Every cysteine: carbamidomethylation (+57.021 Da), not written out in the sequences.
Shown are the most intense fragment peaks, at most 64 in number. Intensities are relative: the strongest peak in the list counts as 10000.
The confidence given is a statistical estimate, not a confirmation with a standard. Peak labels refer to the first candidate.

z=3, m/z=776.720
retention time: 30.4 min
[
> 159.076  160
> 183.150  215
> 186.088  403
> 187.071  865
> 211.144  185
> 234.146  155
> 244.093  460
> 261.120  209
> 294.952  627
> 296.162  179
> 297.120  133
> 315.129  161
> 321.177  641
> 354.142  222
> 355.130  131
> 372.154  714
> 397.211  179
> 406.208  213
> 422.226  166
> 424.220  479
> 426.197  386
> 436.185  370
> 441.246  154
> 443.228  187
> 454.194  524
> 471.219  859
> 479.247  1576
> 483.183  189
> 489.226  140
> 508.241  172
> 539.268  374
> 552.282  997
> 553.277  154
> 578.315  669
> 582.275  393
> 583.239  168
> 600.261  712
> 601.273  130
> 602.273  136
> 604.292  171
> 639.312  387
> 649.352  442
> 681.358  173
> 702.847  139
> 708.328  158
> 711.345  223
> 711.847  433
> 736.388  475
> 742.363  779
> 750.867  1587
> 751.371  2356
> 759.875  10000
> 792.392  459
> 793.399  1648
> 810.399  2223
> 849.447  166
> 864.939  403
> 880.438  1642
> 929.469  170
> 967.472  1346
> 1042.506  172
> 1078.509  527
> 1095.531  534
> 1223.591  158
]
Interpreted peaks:
159.076 a(2)
183.150 int. PL-CO
186.088 int. GQ
187.071 b(2)
211.144 int. PL
234.146 y(2)
244.093 b(3)
296.162 int. PPT
297.120 int. EGQ-H2O
315.129 int. EGQ
321.177 y(3)
354.142 b(4)-H2O
355.130 b(4)-NH3
372.154 b(4)
397.211 y(9)^2
422.226 y(4)
424.220 int. PPTQ
443.228 a(5)
454.194 b(5)-NH3
471.219 b(5)
479.247 y(5)
539.268 y(12)-H2O^2
552.282 int. PPTQQ
578.315 y(6)
583.239 b(6)-NH3
600.261 b(6)
639.312 int. PPTQQS
649.352 y(7)
711.345 y(15)^2
736.388 y(8)
750.867 y(16)-H2O^2
751.371 y(16)-NH3^2
759.875 y(16)^2
792.392 b(8)-H2O
793.399 y(9)
810.399 b(8)
864.939 y(18)^2
880.438 y(10)
929.469 y(19)^2
967.472 y(11)
1078.509 y(12)-NH3
1095.531 y(12)
1223.591 y(13)
Match: GEGQVEPLPPTQQSSGSAVGTSSK
Match confidence: confident
Also possible: n/a
Chemical formula: C96H158N28O39
Source protein: Prostacyclin receptor (PTGIR, P43119)
Measured neutral mass: 2327.138 Da
Residues whose order the peaks leave open: G1-E2, P7-L8, P10-T11, S23-K24

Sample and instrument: Origin (species): Homo sapiens. Method used for fragmentation: HCD.